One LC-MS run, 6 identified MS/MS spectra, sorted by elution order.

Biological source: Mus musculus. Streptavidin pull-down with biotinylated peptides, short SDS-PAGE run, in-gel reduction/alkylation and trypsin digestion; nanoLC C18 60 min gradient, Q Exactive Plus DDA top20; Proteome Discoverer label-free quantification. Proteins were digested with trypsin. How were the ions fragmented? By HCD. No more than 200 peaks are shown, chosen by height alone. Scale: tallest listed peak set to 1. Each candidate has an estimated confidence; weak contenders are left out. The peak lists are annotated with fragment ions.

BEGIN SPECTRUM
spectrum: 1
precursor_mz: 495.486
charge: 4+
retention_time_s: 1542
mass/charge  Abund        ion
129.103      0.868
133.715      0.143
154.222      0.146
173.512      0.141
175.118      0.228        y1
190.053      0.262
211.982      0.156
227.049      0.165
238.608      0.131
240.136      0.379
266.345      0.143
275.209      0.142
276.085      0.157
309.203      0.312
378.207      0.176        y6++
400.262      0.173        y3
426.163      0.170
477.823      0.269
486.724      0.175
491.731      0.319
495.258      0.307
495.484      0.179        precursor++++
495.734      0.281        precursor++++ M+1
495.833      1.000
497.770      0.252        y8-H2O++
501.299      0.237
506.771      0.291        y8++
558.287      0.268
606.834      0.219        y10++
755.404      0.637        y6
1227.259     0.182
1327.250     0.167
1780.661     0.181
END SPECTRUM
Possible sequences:
- C(cam)M(ox)DSKETVEKPEEKPR (very likely, 90%)

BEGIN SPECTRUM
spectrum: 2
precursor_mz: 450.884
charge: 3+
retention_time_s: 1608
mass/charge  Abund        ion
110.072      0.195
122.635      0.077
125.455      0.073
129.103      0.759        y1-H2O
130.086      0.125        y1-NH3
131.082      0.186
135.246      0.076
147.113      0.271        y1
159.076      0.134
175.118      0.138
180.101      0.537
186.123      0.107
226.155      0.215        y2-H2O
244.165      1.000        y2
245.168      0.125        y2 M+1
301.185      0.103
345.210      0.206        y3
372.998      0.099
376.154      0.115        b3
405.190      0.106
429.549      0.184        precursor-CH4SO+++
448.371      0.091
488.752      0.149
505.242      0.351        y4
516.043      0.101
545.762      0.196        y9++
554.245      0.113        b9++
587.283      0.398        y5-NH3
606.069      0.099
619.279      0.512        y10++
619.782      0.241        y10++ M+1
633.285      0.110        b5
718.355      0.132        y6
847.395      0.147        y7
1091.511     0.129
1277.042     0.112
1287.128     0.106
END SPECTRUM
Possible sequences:
- LM(ox)DKENVC(cam)TPK (near certain, 99%)

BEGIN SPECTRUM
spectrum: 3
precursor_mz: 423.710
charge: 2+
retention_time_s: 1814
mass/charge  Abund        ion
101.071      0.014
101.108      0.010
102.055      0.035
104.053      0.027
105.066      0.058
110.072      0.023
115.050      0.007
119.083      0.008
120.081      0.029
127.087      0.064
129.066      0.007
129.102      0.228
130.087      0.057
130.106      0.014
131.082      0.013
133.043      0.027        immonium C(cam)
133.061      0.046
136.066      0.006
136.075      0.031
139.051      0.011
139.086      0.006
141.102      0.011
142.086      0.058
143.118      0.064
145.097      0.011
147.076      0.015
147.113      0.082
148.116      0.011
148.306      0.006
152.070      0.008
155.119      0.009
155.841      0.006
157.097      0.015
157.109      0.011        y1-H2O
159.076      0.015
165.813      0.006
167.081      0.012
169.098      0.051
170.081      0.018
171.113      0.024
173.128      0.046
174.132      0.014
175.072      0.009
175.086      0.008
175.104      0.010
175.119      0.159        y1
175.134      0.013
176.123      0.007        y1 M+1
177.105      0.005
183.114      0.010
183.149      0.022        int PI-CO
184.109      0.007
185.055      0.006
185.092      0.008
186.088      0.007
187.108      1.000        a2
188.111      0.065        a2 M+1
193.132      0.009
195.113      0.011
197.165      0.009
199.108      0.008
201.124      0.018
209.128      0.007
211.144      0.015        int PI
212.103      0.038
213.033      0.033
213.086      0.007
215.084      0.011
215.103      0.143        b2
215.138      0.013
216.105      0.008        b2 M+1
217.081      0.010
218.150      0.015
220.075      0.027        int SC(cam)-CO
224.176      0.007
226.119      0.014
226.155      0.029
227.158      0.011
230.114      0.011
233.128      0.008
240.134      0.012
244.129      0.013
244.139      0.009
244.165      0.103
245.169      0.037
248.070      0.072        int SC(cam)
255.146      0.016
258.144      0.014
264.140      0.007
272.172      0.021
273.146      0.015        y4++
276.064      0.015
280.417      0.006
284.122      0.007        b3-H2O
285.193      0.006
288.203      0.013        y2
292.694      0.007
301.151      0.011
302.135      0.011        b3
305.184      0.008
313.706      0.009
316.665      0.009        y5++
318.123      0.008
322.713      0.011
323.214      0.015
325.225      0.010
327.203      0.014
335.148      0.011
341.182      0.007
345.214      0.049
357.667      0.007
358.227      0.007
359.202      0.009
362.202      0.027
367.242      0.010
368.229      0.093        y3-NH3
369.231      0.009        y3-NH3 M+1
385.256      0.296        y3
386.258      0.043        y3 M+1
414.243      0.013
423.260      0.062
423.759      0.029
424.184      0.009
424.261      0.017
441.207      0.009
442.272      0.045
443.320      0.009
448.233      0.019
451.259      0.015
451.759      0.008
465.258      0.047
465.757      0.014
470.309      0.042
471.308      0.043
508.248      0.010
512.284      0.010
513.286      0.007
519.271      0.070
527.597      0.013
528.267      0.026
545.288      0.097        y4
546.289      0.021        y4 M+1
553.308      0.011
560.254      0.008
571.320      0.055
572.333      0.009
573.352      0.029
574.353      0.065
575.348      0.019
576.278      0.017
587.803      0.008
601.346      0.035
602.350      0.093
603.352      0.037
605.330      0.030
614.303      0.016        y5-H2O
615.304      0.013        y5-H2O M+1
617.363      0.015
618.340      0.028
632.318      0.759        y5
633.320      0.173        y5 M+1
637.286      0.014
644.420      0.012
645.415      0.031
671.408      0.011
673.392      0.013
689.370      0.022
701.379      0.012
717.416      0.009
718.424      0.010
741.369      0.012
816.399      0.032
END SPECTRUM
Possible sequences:
- DVSC(cam)PIR (near certain, 99%)
Probably mixed in: GTAVAIC(cam)R (2+, m/z 424.23): 159.076: b2 | 230.114: b3 | 335.148: y2 | 448.233: y3 | 519.271: y4 | 618.340: y5

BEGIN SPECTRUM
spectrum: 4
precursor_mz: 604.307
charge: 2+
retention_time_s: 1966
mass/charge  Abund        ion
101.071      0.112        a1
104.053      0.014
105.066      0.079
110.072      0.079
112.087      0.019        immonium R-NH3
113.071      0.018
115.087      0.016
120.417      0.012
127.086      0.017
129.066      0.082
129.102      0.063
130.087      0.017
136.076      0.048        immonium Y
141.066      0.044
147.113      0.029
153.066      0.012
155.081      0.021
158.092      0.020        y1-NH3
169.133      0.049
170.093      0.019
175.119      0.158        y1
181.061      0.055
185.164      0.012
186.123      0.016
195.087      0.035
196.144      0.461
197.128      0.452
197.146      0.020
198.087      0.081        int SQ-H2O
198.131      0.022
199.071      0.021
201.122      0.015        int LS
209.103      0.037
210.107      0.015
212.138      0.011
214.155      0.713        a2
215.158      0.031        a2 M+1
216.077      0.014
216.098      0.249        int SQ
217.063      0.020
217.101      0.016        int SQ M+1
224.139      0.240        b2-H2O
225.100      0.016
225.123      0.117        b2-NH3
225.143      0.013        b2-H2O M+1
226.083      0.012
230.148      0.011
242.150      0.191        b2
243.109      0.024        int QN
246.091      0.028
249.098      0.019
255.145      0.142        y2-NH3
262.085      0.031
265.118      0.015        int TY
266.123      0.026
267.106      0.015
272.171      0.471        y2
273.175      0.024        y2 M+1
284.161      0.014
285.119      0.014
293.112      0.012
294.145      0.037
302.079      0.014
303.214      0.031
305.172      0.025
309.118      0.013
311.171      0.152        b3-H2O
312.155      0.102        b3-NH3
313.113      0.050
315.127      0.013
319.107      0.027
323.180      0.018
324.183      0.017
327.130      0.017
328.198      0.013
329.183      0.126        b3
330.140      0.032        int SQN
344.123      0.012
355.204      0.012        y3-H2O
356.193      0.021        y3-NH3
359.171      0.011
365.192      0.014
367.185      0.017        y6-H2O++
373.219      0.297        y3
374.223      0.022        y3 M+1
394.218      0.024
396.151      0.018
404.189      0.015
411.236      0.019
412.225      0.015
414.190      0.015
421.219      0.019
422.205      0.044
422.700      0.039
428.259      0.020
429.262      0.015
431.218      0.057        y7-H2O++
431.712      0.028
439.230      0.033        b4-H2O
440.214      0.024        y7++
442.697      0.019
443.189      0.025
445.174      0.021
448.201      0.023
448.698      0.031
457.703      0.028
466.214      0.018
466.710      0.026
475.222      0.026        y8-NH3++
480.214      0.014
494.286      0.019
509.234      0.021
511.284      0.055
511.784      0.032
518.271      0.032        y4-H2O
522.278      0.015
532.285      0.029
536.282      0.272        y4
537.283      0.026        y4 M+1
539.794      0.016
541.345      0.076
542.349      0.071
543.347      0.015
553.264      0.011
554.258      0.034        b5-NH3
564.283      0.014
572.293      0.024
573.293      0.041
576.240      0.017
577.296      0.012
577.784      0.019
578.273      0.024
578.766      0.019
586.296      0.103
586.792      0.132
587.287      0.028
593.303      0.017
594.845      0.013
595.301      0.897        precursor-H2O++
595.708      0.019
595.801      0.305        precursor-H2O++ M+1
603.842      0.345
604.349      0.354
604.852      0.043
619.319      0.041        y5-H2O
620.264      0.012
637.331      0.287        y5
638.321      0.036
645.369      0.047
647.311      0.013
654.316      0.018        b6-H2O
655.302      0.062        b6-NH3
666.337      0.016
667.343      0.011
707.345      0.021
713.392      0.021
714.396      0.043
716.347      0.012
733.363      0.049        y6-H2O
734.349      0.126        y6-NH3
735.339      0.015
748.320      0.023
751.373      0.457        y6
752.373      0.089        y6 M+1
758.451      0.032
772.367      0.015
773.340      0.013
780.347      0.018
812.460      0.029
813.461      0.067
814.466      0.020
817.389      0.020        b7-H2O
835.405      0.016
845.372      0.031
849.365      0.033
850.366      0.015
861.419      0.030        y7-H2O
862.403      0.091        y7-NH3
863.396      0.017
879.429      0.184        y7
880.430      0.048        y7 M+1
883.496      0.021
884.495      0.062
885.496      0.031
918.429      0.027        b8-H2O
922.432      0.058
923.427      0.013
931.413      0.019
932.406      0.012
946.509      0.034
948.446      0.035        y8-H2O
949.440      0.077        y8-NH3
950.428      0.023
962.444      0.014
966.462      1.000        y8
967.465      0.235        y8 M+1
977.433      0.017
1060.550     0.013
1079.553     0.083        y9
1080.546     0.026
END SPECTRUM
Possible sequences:
- QLSQNTYTPR (near certain, 99%)

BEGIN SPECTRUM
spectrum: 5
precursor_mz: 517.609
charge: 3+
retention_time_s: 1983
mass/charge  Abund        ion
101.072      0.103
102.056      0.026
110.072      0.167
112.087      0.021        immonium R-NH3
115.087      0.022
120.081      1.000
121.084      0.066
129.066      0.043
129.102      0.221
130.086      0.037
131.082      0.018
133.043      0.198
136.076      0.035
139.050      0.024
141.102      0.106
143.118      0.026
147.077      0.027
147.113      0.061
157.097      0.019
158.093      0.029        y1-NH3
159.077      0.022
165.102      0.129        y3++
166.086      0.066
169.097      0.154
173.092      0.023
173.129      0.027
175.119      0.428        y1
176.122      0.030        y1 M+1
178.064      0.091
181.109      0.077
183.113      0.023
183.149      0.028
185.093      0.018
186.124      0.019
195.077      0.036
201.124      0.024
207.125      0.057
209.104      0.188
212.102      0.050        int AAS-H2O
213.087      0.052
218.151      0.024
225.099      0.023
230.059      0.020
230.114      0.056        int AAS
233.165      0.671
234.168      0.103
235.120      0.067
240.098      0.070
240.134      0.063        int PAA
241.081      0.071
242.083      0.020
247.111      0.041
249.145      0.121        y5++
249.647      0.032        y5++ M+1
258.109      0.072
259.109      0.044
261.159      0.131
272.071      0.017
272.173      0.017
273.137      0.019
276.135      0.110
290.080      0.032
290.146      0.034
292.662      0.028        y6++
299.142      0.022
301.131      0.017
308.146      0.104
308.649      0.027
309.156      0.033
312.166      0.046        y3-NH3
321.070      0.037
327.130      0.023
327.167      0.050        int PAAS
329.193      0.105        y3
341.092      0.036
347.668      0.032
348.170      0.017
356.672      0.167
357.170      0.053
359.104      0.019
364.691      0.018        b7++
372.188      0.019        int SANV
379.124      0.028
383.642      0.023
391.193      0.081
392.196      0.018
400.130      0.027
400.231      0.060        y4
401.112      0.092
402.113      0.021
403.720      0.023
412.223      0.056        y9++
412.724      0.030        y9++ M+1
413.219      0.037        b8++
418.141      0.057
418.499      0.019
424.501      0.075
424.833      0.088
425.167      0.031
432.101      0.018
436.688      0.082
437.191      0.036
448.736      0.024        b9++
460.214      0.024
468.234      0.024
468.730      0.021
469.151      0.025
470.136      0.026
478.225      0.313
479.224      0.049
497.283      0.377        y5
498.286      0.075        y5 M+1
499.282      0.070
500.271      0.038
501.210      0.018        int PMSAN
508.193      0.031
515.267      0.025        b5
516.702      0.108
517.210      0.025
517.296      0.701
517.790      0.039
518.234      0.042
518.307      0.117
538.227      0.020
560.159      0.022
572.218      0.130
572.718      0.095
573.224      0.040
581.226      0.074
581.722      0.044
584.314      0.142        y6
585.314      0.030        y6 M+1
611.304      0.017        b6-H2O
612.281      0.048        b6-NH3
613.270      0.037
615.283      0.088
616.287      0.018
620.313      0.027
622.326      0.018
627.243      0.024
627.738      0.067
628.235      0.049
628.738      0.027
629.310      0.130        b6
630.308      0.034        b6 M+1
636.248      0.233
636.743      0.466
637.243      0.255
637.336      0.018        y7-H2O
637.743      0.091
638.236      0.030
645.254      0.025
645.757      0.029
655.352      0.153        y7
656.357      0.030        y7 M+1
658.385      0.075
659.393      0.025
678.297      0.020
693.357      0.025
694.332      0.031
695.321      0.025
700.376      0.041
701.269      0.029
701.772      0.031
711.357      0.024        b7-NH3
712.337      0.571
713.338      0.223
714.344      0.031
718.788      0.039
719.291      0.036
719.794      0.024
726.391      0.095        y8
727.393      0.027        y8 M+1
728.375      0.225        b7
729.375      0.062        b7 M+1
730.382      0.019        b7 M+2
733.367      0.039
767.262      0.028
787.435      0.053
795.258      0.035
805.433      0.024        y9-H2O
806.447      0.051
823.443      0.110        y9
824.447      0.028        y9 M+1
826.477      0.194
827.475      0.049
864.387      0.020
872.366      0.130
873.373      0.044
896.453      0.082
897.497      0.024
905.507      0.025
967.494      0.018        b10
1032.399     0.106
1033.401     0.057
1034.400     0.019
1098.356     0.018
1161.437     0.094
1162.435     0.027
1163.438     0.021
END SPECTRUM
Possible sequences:
- KPMSANVPAASPAPGR (near certain, 99%)
Probably mixed in: LFQEC(cam)C(cam)PHSTDR (3+, m/z 517.22): 261.159: b2 | 290.146: y2 | 391.193: y3 | 478.225: y4 | 615.283: y5 | 678.297: b5 | 712.337: y6 | 872.366: y7 | 1032.399: y8 | 1161.437: y9

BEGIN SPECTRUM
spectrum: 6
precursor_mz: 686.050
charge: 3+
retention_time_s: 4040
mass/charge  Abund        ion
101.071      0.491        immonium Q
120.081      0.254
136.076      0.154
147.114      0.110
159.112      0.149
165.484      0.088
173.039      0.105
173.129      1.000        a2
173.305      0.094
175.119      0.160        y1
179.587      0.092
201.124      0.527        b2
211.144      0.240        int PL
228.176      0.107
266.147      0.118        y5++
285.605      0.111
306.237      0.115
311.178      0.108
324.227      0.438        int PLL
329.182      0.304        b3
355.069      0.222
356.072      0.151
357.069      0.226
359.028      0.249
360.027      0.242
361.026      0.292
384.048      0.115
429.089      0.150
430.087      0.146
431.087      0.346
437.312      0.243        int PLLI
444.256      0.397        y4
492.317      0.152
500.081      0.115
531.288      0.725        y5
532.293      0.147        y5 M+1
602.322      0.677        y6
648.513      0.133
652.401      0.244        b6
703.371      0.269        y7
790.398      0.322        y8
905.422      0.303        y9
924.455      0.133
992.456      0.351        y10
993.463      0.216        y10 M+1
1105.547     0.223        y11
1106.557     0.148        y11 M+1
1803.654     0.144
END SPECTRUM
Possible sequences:
- SLQPLLISVLSDSTASPTAR (near certain, 99%)